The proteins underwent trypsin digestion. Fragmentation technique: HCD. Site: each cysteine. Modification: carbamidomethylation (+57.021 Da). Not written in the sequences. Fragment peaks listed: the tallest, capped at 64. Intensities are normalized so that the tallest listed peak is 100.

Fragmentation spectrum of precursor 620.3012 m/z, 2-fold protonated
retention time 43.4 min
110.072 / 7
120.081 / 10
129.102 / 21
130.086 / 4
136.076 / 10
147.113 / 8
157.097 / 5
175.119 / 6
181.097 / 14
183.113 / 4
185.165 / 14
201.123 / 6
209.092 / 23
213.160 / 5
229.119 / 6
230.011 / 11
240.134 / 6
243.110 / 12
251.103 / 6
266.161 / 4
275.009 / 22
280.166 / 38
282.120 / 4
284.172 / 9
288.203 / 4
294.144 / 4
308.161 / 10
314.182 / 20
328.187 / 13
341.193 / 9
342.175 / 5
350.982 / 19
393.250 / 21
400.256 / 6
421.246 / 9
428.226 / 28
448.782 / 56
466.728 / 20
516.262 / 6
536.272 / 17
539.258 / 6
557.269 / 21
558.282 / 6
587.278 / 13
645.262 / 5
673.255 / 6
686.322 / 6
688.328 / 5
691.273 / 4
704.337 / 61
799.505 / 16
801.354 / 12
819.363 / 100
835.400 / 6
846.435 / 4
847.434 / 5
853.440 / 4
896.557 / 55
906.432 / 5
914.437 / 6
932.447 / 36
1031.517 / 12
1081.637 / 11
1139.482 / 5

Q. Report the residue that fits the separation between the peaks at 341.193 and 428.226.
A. The peaks are 87.033 apart, matching serine (S) with residue mass 87.032.

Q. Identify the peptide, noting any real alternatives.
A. [-17.0265]-QPVLDFESGHK [very high, 99%]

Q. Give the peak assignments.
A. {"y1 +K": 147.113, "y2 +H": 284.172, "y3 +G": 341.193, "y4 +S": 428.226, "y5 +E": 557.269, "y6 +F": 704.337, "y7 +D": 819.363, "y8 +L": 932.447, "y8++": 466.728, "y9 +V": 1031.517, "y9++": 516.262, "b2 +[-17.0265]-QP": 209.092, "b3 +V": 308.161, "b4 +L": 421.246, "b5 +D": 536.272, "y1-H2O": 129.102, "y1-NH3": 130.086, "y2-H2O": 266.161, "y5-H2O": 539.258, "y6-H2O": 686.322, "y7-H2O": 801.354, "y8-H2O": 914.437, "a2": 181.097, "a3": 280.166, "a4": 393.250, "int(VL-CO)": 185.165, "int(LD-CO)": 201.123, "int(VL)": 213.160, "int(LD)": 229.119, "int(SGH)": 282.120, "int(VLD)": 328.187, "Imm-H": 110.072, "Imm-F": 120.081}

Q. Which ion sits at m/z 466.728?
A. The peak at m/z 466.728 is y8++: the last 8 residues (LDFESGHK), charge 2+.

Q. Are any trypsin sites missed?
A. Zero missed sites.

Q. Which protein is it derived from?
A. DDB1- and CUL4-associated factor 8 (DCAF8, Q5TAQ9), residues 226 to 236.